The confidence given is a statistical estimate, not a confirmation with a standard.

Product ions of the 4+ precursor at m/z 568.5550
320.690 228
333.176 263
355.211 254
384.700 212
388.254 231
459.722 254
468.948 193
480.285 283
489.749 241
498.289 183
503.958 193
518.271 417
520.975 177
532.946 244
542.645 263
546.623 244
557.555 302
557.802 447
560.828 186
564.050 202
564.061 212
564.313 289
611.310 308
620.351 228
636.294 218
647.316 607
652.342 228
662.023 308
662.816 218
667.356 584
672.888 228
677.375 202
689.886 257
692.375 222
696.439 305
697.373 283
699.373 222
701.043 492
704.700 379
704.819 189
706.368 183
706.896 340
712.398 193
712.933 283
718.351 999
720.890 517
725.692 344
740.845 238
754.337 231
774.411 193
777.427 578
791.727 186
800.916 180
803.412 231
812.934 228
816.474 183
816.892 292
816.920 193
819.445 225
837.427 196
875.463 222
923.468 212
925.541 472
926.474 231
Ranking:
1) (+57.02)-LTARLEALKEGGGSLAEYHAK: 50%
2) LTARLE(+57.02)ALKEGGGSLAEYHAK: 5%
3) something else: 45%
Neutral mass: 2270.191 Da
Peak labels, assuming the first: {"355.21": "y3", "518.27": "y4", "647.32": "y5", "718.35": "y6", "667.36": "y19^3", "701.04": "y20^3", "925.54": "b8", "620.35": "b11^2", "677.38": "b13^2", "720.89": "b14^2", "777.43": "b15^2", "564.05": "precursor-18^4"}

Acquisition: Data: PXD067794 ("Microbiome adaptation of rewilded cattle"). The sample derives from Bos taurus. Sample conditions: material: feces; setting: rewilded free-ranging herd, forest and coastal foraging; extract: microbial cell protein, in-gel tryptic digest. Digestion enzyme: trypsin. The instrument used was timsTOF Pro.